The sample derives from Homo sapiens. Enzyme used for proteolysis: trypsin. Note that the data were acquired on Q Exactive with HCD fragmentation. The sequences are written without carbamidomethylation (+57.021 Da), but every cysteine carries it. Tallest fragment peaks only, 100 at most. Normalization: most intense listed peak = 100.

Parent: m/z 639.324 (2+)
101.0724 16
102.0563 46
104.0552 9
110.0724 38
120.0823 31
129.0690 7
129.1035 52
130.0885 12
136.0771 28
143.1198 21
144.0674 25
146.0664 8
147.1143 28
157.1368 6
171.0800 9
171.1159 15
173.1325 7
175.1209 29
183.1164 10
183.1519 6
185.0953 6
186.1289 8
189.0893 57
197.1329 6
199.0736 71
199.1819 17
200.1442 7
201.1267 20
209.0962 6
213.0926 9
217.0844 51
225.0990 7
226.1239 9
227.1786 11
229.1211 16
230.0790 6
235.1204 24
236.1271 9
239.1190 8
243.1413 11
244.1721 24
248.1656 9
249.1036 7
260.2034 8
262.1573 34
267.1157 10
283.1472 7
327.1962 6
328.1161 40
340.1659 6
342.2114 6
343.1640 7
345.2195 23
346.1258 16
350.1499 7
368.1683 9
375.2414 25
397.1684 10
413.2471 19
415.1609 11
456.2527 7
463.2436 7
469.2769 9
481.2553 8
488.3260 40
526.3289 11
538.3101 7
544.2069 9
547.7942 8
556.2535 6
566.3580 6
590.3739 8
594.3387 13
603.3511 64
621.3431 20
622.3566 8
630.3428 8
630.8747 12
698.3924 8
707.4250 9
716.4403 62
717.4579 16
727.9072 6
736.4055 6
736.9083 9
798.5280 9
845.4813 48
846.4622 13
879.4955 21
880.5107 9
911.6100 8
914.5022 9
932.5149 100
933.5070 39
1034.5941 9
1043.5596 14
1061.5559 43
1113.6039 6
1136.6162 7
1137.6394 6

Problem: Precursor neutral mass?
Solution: From (m/z − 1.00728) × 2 we get 1276.633 Da.

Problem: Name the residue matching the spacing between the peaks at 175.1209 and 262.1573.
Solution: That is a gap of 87.0364, so it matches serine (S) (residue mass 87.0320).

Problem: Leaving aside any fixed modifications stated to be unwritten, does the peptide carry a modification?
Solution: No, none.

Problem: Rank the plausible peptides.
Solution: DTESELDLISR
Estimated probability: 99%
Other contenders: none close

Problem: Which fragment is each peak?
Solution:
175.1209 → y1
262.1573 → y2
375.2414 → y3
488.3260 → y4
603.3511 → y5
716.4403 → y6
845.4813 → y7
932.5149 → y8
1061.5559 → y9
217.0844 → b2
346.1258 → b3
914.5022 → y8-H2O
1043.5596 → y9-H2O
199.0736 → b2-H2O
328.1161 → b3-H2O
189.0893 → a2
102.0563 → imm(E)

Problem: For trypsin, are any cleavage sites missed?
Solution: No.